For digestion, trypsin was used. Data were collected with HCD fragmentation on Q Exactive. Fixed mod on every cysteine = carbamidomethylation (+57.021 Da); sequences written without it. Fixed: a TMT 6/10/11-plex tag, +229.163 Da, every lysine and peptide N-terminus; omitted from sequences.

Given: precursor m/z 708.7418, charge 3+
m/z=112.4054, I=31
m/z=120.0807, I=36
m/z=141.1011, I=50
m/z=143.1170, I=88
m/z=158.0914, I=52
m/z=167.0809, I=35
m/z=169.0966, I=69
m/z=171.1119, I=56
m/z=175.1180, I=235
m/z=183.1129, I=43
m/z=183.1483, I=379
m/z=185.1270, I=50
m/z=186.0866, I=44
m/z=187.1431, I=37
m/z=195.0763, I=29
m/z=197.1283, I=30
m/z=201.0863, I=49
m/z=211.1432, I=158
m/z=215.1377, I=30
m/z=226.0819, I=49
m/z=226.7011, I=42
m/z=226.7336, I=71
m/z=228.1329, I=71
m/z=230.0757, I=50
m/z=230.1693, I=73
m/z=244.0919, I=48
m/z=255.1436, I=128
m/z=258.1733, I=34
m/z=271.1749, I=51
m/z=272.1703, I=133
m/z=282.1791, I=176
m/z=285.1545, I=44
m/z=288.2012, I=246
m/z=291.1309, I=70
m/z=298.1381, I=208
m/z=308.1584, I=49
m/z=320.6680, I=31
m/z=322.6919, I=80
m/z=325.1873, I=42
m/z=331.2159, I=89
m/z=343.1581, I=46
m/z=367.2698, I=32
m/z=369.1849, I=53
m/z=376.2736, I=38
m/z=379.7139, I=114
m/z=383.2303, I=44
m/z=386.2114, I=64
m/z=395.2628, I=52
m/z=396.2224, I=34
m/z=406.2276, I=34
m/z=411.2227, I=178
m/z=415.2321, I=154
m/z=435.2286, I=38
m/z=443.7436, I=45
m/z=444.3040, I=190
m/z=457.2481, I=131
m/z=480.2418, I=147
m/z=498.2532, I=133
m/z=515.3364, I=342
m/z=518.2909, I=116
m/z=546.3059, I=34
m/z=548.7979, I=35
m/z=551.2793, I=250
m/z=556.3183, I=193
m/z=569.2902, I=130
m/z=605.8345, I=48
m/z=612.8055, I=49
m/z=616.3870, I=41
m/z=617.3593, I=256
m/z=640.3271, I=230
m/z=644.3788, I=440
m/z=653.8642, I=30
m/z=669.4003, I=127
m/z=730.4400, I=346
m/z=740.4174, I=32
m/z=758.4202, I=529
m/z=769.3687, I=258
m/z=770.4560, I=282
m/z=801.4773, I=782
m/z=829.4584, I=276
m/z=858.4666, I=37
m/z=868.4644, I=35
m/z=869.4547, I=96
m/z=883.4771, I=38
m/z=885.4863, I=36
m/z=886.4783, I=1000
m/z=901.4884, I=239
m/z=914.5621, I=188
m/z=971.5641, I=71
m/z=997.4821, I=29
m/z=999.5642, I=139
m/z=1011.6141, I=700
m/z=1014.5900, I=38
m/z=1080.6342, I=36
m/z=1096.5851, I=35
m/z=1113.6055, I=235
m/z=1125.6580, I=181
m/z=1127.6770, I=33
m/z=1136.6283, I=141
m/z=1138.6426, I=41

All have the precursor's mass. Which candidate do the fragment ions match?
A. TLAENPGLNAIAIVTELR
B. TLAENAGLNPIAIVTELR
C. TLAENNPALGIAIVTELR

The answer is B.

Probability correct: 99%
Marked peaks:
143.1170	int. GL-CO
158.0914	y1-NH3
171.1119	int. GL
175.1180	y1
183.1483	int. PI-CO
185.1270	int. LA
186.0866	int. NA
201.0863	int. AE
211.1432	int. PI
226.0819	int. EN-H2O
228.1329	int. LN
230.1693	tag ion
244.0919	int. EN
271.1749	y2-NH3
282.1791	int. PIA
285.1545	int. GLN
288.2012	y2
325.1873	int. LNP
331.2159	b1
395.2628	int. PIAI
396.2224	int. NPIA
444.3040	b2
515.3364	b3
518.2909	y4
616.3870	a4
617.3593	y5
644.3788	b4
730.4400	y6
740.4174	b5-H2O
758.4202	b5
801.4773	y7
829.4584	b6
868.4644	b7-H2O
869.4547	b7-NH3
886.4783	b7
914.5621	y8
971.5641	a8
999.5642	b8
1011.6141	y9
1096.5851	b9-NH3
1113.6055	b9
1125.6580	y10